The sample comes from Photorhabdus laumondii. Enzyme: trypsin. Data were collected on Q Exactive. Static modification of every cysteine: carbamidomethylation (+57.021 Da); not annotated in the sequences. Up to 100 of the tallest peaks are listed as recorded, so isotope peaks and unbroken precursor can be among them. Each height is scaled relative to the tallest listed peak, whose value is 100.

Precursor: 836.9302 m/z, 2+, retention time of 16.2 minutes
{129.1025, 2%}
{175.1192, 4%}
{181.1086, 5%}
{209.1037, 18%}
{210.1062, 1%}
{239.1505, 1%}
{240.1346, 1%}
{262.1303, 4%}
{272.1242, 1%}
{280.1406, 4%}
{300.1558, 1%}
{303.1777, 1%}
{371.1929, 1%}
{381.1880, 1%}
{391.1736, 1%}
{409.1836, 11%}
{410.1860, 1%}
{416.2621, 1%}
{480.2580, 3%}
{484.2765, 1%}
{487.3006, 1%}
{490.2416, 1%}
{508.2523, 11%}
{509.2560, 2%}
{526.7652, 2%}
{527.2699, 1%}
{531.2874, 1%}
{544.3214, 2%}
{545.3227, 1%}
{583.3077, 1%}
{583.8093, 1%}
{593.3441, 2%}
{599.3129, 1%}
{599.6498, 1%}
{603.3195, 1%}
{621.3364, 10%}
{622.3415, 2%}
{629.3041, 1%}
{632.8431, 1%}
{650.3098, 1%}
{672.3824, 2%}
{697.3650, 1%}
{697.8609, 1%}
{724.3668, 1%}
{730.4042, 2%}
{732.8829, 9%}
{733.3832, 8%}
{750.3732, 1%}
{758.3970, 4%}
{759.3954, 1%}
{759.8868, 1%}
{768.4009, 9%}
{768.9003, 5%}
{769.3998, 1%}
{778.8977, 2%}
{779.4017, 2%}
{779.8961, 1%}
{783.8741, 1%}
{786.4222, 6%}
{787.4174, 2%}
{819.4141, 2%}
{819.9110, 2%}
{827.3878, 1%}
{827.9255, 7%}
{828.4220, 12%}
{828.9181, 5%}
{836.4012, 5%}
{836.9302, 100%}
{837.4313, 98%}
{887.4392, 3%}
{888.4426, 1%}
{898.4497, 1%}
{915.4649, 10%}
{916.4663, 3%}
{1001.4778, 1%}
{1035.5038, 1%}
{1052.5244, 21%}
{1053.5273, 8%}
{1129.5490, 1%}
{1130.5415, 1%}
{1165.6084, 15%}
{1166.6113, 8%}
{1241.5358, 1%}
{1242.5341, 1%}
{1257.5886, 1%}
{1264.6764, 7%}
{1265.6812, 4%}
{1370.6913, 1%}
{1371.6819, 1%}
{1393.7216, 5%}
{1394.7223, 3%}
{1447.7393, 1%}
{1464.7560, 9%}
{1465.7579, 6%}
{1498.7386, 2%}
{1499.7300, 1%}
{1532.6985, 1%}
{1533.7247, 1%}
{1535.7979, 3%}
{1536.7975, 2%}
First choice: HAAEVLHENQGALQR
Certainty: 99%
Modifications: none; Molecular formula: C70H113N25O23; Explained intensity: 95%; Bonds covered: 14 of 14; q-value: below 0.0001; Protein: 3-deoxy-D-manno-octulosonic acid transferase (GPY51_15950, A0A6L9JQG0); Observed mass: 1671.846 Da
Annotated peaks:
y1: 175.1192
a2: 181.1086
b2: 209.1037
b2 M+1: 210.1062
b3-H2O: 262.1303
internal-AAE: 272.1242
b3: 280.1406
internal-AEV: 300.1558
y2: 303.1777
internal-AAEV: 371.1929
a4: 381.1880
b4-H2O: 391.1736
b4: 409.1836
b4 M+1: 410.1860
y3: 416.2621
a5: 480.2580
y4: 487.3006
b5-H2O: 490.2416
b5: 508.2523
b5 M+1: 509.2560
y9 2+: 526.7652
y9 2+ M+1: 527.2699
y5: 544.3214
y5 M+1: 545.3227
y10 2+: 583.3077
y10 2+ M+1: 583.8093
a6: 593.3441
b6-H2O: 603.3195
b6: 621.3364
b6 M+1: 622.3415
b12 2+: 629.3041
y11 2+: 632.8431
y6: 672.3824
y12 2+: 697.3650
y12 2+ M+1: 697.8609
y13-NH3 2+: 724.3668
a7: 730.4042
y13 2+: 732.8829
y13 2+ M+1: 733.3832
b7: 758.3970
b7 M+1: 759.3954
y14-NH3 2+: 759.8868
y14 2+: 768.4009
y14 2+ M+1: 768.9003
y14 2+ M+2: 769.3998
y7: 786.4222
y7 M+1: 787.4174
p-H2O 2+: 827.9255
p-NH3 2+: 828.4220
p-NH3 2+ M+1: 828.9181
p 2+: 836.9302
p 2+ M+1: 837.4313
b8: 887.4392
b8 M+1: 888.4426
y8: 915.4649
y8 M+1: 916.4663
b9: 1001.4778
y9-NH3: 1035.5038
y9: 1052.5244
y9 M+1: 1053.5273
b10: 1129.5490
b10 M+1: 1130.5415
y10: 1165.6084
y10 M+1: 1166.6113
b12: 1257.5886
y11: 1264.6764
y11 M+1: 1265.6812
b13: 1370.6913
b13 M+1: 1371.6819
y12: 1393.7216
y12 M+1: 1394.7223
y13-NH3: 1447.7393
y13: 1464.7560
y13 M+1: 1465.7579
b14: 1498.7386
b14 M+1: 1499.7300
y14: 1535.7979
y14 M+1: 1536.7975